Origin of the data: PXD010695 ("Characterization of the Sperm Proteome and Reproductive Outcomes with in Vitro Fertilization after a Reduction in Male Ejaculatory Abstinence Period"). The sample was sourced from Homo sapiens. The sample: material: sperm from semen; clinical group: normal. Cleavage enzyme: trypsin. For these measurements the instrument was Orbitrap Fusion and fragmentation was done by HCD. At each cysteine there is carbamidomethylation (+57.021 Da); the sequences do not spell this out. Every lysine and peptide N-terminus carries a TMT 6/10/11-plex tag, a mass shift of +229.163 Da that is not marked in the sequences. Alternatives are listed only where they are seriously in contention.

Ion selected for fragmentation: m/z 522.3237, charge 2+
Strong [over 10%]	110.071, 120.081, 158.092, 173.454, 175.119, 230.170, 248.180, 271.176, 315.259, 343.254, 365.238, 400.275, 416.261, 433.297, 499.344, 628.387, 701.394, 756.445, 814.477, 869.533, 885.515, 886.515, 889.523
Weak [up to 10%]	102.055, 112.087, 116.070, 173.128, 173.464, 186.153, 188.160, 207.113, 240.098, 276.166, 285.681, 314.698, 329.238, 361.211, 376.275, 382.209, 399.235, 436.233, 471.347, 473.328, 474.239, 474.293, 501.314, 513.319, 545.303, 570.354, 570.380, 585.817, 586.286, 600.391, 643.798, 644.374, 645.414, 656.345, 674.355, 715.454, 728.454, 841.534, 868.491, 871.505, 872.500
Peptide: LGVEQLR
Conf.: about even
Other contenders: IGVEQIR (about even)
Leucine and isoleucine cannot be told apart here.
Peak annotations under the best match:
| m/z | ion |
|---|---|
| 102.055 | immonium E |
| 112.087 | immonium R-17 |
| 158.092 | y1-17 |
| 175.119 | y1 |
| 230.170 | intact tag |
| 271.176 | y2-17 |
| 315.259 | a1 |
| 343.254 | b1 |
| 399.235 | y3-17 |
| 400.275 | b2 |
| 416.261 | y3 |
| 471.347 | a3 |
| 499.344 | b3 |
| 513.319 | prec-18^2 |
| 545.303 | y4 |
| 600.391 | a4 |
| 628.387 | b4 |
| 644.374 | y5 |
| 701.394 | y6 |
| 728.454 | a5 |
| 756.445 | b5 |
| 841.534 | a6 |
| 869.533 | b6 |